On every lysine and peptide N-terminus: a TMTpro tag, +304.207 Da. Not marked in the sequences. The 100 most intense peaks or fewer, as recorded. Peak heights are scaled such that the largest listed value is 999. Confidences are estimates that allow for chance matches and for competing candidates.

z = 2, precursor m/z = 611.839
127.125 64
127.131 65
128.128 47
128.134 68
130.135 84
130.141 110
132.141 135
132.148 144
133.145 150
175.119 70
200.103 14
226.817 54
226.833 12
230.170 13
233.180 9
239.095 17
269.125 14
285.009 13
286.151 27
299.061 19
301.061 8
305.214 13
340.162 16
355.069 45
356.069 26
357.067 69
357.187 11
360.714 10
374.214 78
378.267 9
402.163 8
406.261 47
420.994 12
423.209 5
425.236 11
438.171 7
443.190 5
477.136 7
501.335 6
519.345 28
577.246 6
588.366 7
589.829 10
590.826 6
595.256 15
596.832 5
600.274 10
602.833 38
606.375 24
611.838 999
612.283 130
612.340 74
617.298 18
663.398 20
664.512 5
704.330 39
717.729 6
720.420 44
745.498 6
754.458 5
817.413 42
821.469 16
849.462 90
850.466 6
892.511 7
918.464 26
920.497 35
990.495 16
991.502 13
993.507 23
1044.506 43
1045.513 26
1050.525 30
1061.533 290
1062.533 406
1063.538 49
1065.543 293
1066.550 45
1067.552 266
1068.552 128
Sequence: TLSGGEAQR
Estimated confidence: near certain
Chemical formula: C44[13C]7H88N14[15N]2O18
Matched intensity: 54%
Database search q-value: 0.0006
Neutral mass: 1221.663 Da
Residues whose order the peaks leave open: none
Fragment ions: 127.125 -> reporter ion | 127.131 -> reporter ion | 128.128 -> reporter ion | 128.134 -> reporter ion | 130.135 -> reporter ion | 130.141 -> reporter ion | 132.141 -> reporter ion | 132.148 -> reporter ion | 133.145 -> reporter ion | 175.119 -> y1 | 286.151 -> y2-NH3 | 305.214 -> cleaved tag | 357.187 -> y3-NH3 | 374.214 -> y3 | 378.267 -> a1 | 406.261 -> b1 | 501.335 -> b2-H2O | 519.345 -> b2 | 588.366 -> b3-H2O | 600.274 -> y6-NH3 | 602.833 -> prec-H2O^2 | 606.375 -> b3 | 611.838 -> prec^2 | 612.340 -> prec^2 iso1 | 617.298 -> y6 | 663.398 -> b4 | 704.330 -> y7 | 720.420 -> b5 | 817.413 -> y8 | 821.469 -> a6 | 849.462 -> b6 | 850.466 -> b6 iso1 | 920.497 -> b7

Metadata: Taxonomy: Bdellovibrio bacteriovorus HD100. The sample: strain: HD100 and K-12 MG1655; material: cell pellet; genotype: wild type; medium: Ca/HEPES buffer. Protein cleavage by trypsin. Instrument for these spectra: Orbitrap Fusion Lumos.